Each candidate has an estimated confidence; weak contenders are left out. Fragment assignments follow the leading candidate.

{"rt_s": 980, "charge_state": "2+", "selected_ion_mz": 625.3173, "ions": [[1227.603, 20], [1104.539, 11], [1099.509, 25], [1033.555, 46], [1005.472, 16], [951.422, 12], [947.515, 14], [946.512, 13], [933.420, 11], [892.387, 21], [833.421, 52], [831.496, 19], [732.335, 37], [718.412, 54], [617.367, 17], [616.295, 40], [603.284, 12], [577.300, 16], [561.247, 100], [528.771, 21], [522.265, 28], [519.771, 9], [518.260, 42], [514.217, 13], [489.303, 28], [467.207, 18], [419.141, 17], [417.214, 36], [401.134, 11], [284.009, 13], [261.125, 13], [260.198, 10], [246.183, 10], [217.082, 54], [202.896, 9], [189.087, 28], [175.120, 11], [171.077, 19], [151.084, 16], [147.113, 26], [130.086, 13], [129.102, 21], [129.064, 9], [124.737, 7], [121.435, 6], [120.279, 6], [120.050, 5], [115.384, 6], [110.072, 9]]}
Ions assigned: y1 +K (147.113), y2 +L (260.198), y4 +TQ (489.303), y5 +Q (617.367), y6 +T (718.412), y7 +L (831.496), y8 +D (946.512), y9 +S (1033.555), b2 +TD (217.082), b4 +SD (419.141), y1-H2O (129.102), y1-NH3 (130.086), b4-H2O (401.134), b5-H2O (514.217), a2 (189.087), y8 13C (947.515)
Hits:
1) TDSDLTQTQLK: 0.99
Elemental formula: C51H88N14O22 | Precursor error: +0.2 ppm | Cleavages seen: 8 of 10 | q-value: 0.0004 | Taxon: Homo sapiens | Neutral mass: 1248.620 Da | Order not shown by the fragments: T1-D2, T8-Q9

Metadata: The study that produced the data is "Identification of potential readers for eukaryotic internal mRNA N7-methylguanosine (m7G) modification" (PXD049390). The material is from Homo sapiens. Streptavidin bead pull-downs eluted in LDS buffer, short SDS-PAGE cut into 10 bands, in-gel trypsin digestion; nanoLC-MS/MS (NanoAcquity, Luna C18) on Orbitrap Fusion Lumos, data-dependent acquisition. enzyme=trypsin. Measured on Orbitrap Fusion Lumos.